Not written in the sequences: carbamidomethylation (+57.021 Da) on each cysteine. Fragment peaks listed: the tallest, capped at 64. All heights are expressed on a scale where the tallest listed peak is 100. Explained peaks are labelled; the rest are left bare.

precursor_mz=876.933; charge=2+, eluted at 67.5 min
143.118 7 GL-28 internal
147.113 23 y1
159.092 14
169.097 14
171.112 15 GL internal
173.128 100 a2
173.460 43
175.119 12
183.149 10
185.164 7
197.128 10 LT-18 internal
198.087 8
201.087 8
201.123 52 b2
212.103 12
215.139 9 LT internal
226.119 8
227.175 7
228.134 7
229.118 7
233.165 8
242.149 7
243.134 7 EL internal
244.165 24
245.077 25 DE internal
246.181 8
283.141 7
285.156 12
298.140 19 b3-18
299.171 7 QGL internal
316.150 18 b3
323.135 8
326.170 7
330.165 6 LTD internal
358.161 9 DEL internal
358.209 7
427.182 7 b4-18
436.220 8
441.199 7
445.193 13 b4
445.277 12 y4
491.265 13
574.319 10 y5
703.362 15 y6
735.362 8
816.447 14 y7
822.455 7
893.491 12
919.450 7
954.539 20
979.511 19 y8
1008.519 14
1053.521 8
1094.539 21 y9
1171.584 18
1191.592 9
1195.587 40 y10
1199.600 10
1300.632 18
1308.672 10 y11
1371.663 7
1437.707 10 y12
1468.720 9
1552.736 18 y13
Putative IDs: {"TVDELTDYLEEQGLK": "confident, 99%"}
Modified residues: none; Molecular formula: C76H121N17O30; Residues the ladder does not order: T1-V2, Q12-L14

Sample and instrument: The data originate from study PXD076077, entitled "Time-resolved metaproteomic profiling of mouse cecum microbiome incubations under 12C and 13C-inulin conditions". Proteolytic enzyme: trypsin. The fragmentation method was HCD, and the measurements were made on Orbitrap Fusion.